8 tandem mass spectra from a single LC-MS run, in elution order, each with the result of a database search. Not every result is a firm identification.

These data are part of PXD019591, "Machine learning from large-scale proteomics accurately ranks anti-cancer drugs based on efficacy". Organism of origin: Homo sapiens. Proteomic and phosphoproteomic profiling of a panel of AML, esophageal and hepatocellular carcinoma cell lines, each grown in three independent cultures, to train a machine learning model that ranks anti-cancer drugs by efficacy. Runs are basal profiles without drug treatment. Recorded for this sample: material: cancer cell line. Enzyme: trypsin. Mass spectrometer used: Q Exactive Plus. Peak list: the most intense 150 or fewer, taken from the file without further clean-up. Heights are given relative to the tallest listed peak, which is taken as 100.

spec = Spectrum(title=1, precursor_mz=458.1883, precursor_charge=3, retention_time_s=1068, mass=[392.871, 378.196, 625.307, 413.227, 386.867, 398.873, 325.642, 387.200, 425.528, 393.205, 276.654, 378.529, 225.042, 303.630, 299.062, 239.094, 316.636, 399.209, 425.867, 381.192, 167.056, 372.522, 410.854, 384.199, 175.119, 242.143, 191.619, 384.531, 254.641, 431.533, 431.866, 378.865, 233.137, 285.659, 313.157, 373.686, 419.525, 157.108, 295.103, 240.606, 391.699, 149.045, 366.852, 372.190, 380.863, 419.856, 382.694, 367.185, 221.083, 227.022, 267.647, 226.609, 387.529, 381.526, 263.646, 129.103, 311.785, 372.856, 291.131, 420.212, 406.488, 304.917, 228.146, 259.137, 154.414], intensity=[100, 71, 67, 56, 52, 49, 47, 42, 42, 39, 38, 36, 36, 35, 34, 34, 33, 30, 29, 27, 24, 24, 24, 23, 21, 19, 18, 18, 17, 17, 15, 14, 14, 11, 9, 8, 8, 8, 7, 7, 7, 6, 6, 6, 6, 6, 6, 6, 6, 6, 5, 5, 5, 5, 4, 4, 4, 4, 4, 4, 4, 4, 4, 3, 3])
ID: RRS[Phospho]TS[Phospho]PDHTR
Assignment confidence: 0.90
Also possible: RRST[Phospho]S[Phospho]PDHTR (0.10)
Molecular formula: C47H83N21O23P2
Monoisotopic mass: 1371.5446 Da
Interpreted peaks (best match): y1 (175.119), y3 (413.227), y5 (625.307), y5^2 (313.157), b2^2 (157.108), b3^2 (240.606), b4^2 (291.131), y2-NH3 (259.137), b3-H3PO4^2 (191.619), b4-H3PO4^2 (242.143), b5-H3PO4^2 (325.642), precursor-H3PO4^3 (425.528)

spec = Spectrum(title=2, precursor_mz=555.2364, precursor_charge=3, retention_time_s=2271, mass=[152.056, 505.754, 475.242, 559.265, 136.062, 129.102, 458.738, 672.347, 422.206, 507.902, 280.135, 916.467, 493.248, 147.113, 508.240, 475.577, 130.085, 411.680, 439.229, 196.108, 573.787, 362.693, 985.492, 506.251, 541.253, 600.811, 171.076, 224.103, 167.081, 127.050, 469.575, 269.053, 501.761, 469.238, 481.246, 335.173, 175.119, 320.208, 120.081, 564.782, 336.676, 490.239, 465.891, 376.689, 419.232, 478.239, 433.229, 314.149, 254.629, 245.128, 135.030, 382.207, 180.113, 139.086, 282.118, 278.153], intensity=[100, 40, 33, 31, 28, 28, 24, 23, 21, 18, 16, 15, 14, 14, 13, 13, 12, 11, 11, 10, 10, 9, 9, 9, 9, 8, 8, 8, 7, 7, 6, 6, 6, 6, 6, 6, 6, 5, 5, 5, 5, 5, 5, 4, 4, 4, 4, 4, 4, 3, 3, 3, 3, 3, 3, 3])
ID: TS[Phospho]PSKS[Phospho]PFLHSGMK
Assignment confidence: 0.85
Also possible: T[Phospho]SPSKS[Phospho]PFLHSGMK (0.10)
Molecular formula: C66H108N18O26P2S
Monoisotopic mass: 1662.6878 Da
Interpreted peaks (best match): y1 (147.113), y2 (278.153), y3 (335.173), y4 (422.206), y5 (559.265), y5^2 (280.135), y6 (672.347), y6^2 (336.676), y8 (916.467), y8^2 (458.738), b2 (269.053), y1-H2O (129.102), y1-NH3 (130.085), y5-H2O (541.253), y9-H3PO4 (985.492), y9-H3PO4^2 (493.248), y11-H3PO4^2 (600.811), b2-H3PO4 (171.076), b5-H2O^2 (282.118), imm(F) (120.081)

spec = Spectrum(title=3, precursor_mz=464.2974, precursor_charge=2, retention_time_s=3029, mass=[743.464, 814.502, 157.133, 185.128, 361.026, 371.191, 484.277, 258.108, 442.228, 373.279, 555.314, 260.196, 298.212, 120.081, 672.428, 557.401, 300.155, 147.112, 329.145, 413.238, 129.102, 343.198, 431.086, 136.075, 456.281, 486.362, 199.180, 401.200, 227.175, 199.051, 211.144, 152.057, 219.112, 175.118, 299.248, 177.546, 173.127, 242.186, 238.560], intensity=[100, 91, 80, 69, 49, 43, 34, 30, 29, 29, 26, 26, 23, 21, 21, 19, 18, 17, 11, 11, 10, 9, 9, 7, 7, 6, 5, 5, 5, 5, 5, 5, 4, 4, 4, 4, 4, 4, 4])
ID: QEALILIK
Assignment confidence: 0.99
Also possible: -
Molecular formula: C43H78N10O12
Monoisotopic mass: 926.5801 Da
Interpreted peaks: y1 (147.112), y2 (260.196), y3 (373.279), y4 (486.362), b2 (258.108), b3 (329.145), b4 (442.228), b5 (555.314), y1-H2O (129.102), y2-H2O (242.186), ALI internal (298.212)

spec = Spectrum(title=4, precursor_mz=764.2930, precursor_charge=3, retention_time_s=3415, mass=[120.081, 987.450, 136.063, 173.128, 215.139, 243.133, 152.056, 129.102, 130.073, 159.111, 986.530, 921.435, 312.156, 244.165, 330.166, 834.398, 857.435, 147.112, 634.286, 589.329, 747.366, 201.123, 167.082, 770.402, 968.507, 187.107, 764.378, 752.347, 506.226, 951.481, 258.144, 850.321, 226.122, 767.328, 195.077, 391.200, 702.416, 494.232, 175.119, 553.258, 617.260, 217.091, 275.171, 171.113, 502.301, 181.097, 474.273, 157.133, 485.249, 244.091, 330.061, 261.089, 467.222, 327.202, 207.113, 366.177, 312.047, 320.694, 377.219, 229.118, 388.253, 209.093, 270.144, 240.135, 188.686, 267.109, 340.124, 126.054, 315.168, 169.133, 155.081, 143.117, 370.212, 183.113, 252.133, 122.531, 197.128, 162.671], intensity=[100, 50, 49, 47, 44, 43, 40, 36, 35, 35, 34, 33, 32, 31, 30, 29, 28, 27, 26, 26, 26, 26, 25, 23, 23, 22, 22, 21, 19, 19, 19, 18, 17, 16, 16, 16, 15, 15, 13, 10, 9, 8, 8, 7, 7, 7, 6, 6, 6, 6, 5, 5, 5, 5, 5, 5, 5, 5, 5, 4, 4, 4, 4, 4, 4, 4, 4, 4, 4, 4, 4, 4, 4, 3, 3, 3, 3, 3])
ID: SVAS[Phospho]NQS[Phospho]EMEFSSLQDM[Oxidation]PK
Assignment confidence: 0.75
Also possible: SVASNQS[Phospho]EMEFS[Phospho]SLQDM[Oxidation]PK (0.10)
Interpreted peaks (best match): y1 (147.112), y2 (244.165), y3 (391.200), y4 (506.226), y5 (634.286), y6 (747.366), y7 (834.398), y8 (921.435), b2 (187.107), b3 (258.144), y1-H2O (129.102), y3-CH4SO (327.202), y5-NH3 (617.260), y7-CH4SO (770.402), y8-CH4SO (857.435), b3-H2O (240.135), a2 (159.111), imm(F) (120.081)

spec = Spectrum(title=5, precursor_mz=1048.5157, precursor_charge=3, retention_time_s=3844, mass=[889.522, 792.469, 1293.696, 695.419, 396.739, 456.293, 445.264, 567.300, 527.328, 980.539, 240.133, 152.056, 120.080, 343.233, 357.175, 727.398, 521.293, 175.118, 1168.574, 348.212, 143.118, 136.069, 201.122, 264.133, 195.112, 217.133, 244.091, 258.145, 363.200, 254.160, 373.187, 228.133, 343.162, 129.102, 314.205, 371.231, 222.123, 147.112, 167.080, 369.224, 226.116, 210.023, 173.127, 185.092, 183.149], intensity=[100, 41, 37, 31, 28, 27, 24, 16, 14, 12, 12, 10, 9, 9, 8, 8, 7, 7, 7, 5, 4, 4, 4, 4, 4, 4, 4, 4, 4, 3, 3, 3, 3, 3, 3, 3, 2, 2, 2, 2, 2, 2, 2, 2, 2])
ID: LSGINEIPRPFS[Phospho]PPVTSNTS[Phospho]PPPAAPLAR
Assignment confidence: 0.50
Also possible: LSGINEIPRPFS[Phospho]PPVTS[Phospho]NTSPPPAAPLAR (0.15); LSGINEIPRPFS[Phospho]PPVT[Phospho]SNTSPPPAAPLAR (0.10); LSGINEIPRPFS[Phospho]PPVTSNT[Phospho]SPPPAAPLAR (0.05)
Interpreted peaks (best match): y1 (175.118), y4 (456.293), y5 (527.328), y7 (695.419), y7^2 (348.212), y8 (792.469), y8^2 (396.739), y9 (889.522), y9^2 (445.264), b2 (201.122), b3 (258.145), b4 (371.231), b7 (727.398), b9 (980.539), b3-H2O (240.133), b12-H3PO4 (1293.696), a2 (173.127), a4 (343.233), PP internal (195.112), IN internal (228.133), NE internal (244.091), PR internal (254.160), INE internal (357.175), PPPA internal (363.200), imm(F) (120.080)

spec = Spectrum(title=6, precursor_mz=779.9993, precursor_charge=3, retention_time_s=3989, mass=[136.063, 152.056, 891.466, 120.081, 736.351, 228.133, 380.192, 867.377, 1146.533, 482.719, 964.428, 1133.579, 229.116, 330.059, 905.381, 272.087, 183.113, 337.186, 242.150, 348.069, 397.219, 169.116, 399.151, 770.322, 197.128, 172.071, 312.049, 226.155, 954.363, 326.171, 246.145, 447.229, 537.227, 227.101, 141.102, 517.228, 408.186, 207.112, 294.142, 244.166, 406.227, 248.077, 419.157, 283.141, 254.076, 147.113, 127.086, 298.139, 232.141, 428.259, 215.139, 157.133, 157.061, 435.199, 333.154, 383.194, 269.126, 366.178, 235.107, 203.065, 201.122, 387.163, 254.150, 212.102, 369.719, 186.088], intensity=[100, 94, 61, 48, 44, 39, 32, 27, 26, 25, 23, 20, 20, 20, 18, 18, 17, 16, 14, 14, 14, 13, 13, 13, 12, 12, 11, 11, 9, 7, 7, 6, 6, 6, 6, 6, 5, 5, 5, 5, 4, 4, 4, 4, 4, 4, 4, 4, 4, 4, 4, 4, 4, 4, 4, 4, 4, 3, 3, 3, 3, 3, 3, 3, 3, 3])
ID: DSSFFANPVEIS[Phospho]PPYC[Carbamidomethyl]SQGR
Assignment confidence: 0.90
Also possible: -
Molecular formula: C99H145N26O36PS
Monoisotopic mass: 2336.9773 Da
Interpreted peaks: y2 (232.141), y4 (447.229), y6 (770.322), y7 (867.377), y8 (964.428), y8^2 (482.719), b2 (203.065), y9-H3PO4^2 (517.228), y10-H3PO4 (1146.533), y13-H3PO4^2 (736.351), b3-H2O (272.087), b4-H2O (419.157), ANP internal (283.141), PVE internal (326.171), FAN internal (333.154), FFA internal (366.178), imm(F) (120.081)

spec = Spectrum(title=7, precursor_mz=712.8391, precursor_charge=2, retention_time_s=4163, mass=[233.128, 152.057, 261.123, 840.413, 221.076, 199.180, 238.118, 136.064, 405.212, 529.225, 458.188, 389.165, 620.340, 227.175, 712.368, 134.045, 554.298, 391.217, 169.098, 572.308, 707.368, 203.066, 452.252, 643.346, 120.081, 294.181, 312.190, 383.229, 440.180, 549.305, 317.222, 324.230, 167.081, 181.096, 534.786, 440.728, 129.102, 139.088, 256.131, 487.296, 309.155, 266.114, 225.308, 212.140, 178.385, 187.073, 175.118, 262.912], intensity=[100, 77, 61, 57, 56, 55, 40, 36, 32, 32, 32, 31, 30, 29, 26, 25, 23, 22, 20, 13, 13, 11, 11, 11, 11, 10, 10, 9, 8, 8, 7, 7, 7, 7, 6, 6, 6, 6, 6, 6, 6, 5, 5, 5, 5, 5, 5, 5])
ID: LLPYPTLAS[Phospho]PASD
Assignment confidence: 0.98
Also possible: -
Molecular formula: C62H98N13O23P
Monoisotopic mass: 1423.6636 Da
Interpreted peaks: y1 (134.045), y2 (221.076), y4 (389.165), b2 (227.175), b3 (324.230), b4 (487.296), y2-H2O (203.066), y5-H3PO4 (458.188), y6-H3PO4 (529.225), y9-H3PO4 (840.413), a2 (199.180), PAS-H2O internal (238.118), PAS internal (256.131), PTL-H2O internal (294.181), PTL internal (312.190), PTLA internal (383.229), PYPTL internal (572.308), PYPTLA internal (643.346)

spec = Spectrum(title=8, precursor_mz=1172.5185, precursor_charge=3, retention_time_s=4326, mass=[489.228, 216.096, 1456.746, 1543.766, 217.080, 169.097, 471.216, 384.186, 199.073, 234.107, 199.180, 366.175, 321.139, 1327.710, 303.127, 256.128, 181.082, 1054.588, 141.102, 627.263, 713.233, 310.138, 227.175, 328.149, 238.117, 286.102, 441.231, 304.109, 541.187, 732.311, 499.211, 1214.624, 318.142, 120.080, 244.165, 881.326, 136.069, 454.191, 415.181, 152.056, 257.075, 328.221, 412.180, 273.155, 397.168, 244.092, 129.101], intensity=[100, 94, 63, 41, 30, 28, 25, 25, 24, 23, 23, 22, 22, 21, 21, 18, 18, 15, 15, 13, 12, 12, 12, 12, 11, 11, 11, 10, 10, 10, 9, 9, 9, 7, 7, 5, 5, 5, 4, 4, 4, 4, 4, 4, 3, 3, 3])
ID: LITSFLELHC[Carbamidomethyl]LESPTELSQSS[Phospho]DSEAGDPASQS
Assignment confidence: 0.20
Also possible: LITSFLELHC[Carbamidomethyl]LESPTELSQS[Phospho]SDSEAGDPASQS (0.20); LITSFLELHC[Carbamidomethyl]LESPTELS[Phospho]QSSDSEAGDPASQS (0.20); LITSFLELHC[Carbamidomethyl]LESPTELSQSSDS[Phospho]EAGDPASQS (0.15)
Interpreted peaks (best match): y2 (234.107), y3 (321.139), y5 (489.228), y8 (732.311), b2 (227.175), b3 (328.221), b9 (1054.588), b10 (1214.624), b11 (1327.710), b12 (1456.746), b13 (1543.766), y2-H2O (216.096), y2-NH3 (217.080), y3-H2O (303.127), y3-NH3 (304.109), y5-H2O (471.216), a2 (199.180), PA-CO internal (141.102), PA internal (169.097), PAS-H2O internal (238.117), AGD internal (244.092), PAS internal (256.128), PTE-H2O internal (310.138), PTE internal (328.149), PASQ internal (384.186), ESPT internal (415.181), PTEL internal (441.231), imm(F) (120.080)